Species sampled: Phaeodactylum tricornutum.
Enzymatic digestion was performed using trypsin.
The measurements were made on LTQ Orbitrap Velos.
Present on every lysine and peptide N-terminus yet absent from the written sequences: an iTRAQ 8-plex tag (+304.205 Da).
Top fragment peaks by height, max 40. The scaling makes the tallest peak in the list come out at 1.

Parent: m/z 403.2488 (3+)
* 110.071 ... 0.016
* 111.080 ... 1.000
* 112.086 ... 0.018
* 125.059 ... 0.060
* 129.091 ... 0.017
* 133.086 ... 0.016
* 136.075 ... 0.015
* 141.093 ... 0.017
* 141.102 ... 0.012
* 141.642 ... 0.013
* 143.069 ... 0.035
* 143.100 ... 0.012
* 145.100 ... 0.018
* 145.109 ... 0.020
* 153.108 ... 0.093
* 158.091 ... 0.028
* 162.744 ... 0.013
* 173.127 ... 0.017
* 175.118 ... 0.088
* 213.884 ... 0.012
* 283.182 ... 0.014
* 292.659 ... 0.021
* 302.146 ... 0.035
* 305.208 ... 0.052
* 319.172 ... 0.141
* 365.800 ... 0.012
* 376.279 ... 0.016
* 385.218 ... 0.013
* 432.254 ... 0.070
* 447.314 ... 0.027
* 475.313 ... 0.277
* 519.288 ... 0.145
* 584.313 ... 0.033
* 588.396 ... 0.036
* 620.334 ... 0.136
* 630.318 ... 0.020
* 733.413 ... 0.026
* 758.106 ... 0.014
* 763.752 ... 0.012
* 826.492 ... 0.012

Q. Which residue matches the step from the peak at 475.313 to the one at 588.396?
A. The observed gap, 113.083, agrees with the residue mass of leucine or isoleucine (L/I), 113.084.

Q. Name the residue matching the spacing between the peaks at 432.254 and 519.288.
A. The step is 87.034; serine (S) has residue mass 87.032 and matches it.

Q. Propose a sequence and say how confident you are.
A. VALTSISGR
Conf.: 99%

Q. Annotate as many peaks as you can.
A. y1 175.118, y3 319.172, y4 432.254, y5 519.288, y6 620.334, y7 733.413, b2 475.313, b3 588.396, y1-NH3 158.091, y3-NH3 302.146, a1 376.279, a2 447.314, imm(R-NH3) 112.086

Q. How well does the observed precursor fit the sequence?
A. Taking 403.2486 as the calculated m/z, the error equals +0.6 ppm.

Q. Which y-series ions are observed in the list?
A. y1, y3, y4, y5, y6 and y7.